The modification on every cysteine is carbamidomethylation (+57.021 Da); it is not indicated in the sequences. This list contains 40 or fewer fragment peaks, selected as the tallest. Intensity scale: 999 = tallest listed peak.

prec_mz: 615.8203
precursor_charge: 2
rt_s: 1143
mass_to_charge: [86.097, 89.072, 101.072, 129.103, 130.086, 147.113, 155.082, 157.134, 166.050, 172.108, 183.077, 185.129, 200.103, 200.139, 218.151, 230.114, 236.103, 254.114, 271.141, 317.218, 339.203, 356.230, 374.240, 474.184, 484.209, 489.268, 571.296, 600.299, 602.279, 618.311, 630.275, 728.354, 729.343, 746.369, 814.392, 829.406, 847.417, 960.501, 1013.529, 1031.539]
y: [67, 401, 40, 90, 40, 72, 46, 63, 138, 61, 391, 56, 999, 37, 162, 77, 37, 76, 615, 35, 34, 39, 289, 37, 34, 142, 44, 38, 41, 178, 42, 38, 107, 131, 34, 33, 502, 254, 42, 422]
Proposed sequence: AQALTQEDGVAK [99%]
Modifications: none; Monoisotopic mass: 1229.6252 Da; Error: +0.7 ppm; Matched intensity: 87%; Backbone bonds with an ion: 10 of 11; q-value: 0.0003; Measured neutral mass: 1229.626 Da; Order not fixed by the main ion series: A1-Q2
Annotated peaks: 86.097 is imm. L/I, 101.072 is imm. Q, 129.103 is y1-H2O, 130.086 is y1-NH3, 147.113 is y1, 157.134 is internal-AL-CO, 172.108 is a2, 183.077 is b2-NH3, 185.129 is internal-AL, 200.103 is b2, 200.139 is y2-H2O, 218.151 is y2, 230.114 is internal-TQ, 254.114 is b3-NH3, 271.141 is b3, 317.218 is y3, 356.230 is y4-H2O, 374.240 is y4, 474.184 is internal-TQED, 489.268 is y5, 571.296 is y11-H2O++, 600.299 is y6-H2O, 618.311 is y6, 728.354 is y7-H2O, 729.343 is y7-NH3, 746.369 is y7, 829.406 is y8-H2O, 847.417 is y8, 960.501 is y9, 1013.529 is y10-H2O, 1031.539 is y10

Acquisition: Sample source (organism): Ursus arctos arctos. Sample conditions: material: blood plasma (EDTA); extract: 50K MWCO filter permeate. The protein sample was treated with trypsin for digestion. Fragmentation by HCD; spectra measured on Q Exactive HF.